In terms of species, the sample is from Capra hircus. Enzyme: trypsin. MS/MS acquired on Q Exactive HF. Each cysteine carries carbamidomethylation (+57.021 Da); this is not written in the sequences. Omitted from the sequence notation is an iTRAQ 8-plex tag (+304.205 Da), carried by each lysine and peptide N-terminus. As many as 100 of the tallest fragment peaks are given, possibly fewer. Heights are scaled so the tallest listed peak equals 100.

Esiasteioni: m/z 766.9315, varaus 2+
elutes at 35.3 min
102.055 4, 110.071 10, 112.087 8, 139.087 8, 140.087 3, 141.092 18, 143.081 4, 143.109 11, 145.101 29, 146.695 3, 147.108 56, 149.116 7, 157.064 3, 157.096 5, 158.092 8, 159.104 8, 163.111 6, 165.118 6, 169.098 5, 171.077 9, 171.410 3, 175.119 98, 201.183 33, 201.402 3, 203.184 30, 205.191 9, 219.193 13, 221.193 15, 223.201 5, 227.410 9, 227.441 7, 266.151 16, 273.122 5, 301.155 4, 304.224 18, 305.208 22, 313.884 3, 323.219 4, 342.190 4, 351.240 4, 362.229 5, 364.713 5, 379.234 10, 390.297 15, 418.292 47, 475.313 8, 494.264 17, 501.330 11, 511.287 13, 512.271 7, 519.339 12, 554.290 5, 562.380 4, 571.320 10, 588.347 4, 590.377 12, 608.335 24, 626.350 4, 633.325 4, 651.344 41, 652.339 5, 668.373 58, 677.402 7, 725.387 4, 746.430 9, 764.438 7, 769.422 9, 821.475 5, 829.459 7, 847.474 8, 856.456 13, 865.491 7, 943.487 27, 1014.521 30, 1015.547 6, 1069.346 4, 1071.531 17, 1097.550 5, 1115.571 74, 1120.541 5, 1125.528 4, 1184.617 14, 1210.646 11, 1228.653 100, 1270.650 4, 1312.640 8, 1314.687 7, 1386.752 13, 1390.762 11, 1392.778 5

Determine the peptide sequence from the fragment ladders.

Converting the precursor at m/z 766.9315 (2+) to neutral mass gives 1531.848 Da.

Take water plus a proton (19.018) as the start and read the y series from the C-terminus:
y1 175.119: +156.101 = R
y(n) 571.320: +396.201 = an unresolved gap
y(n) 668.373: +97.053 = P
y(n) 769.422: +101.049 = T
y(n) 856.456: +87.034 = S
y(n) 943.487: +87.031 = S
y(n) 1014.521: +71.034 = A
y(n) 1115.571: +101.050 = T
Beyond the last y ion, up to the whole peptide (MH+): 417.28 = L/I with the terminal +304.21

b ladder as read from the N-terminus, with a proton (1.007) as the base:
b1 418.292: +417.285 = L/I with the terminal +304.21
b2 519.339: +101.047 = T
b3 590.377: +71.038 = A
b4 677.402: +87.025 = S
b5 764.438: +87.036 = S
b6 865.491: +101.053 = T

Putting the steps together: LTASSTP[396.201]R. This is not a full sequence. Each L may be isoleucine.

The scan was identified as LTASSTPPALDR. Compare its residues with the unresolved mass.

The gap of 396.201 is PALD, calculated 396.201.
The peptide's calculated mass is 1531.851 Da.

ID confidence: confident
Fragment matches:
* 112.087 = imm R-NH3
* 158.092 = y1-NH3
* 169.098 = int PA
* 175.119 = y1
* 266.151 = int PPA
* 273.122 = y2-NH3
* 379.234 = int PPAL
* 390.297 = a1
* 418.292 = b1
* 494.264 = int PPALD
* 501.330 = b2-H2O
* 519.339 = b2
* 554.290 = y5-NH3
* 562.380 = a3
* 571.320 = y5
* 590.377 = b3
* 651.344 = y6-NH3
* 668.373 = y6
* 677.402 = b4
* 746.430 = b5-H2O
* 764.438 = b5
* 769.422 = y7
* 847.474 = b6-H2O
* 856.456 = y8
* 865.491 = b6
* 943.487 = y9
* 1014.521 = y10
* 1097.550 = y11-H2O
* 1115.571 = y11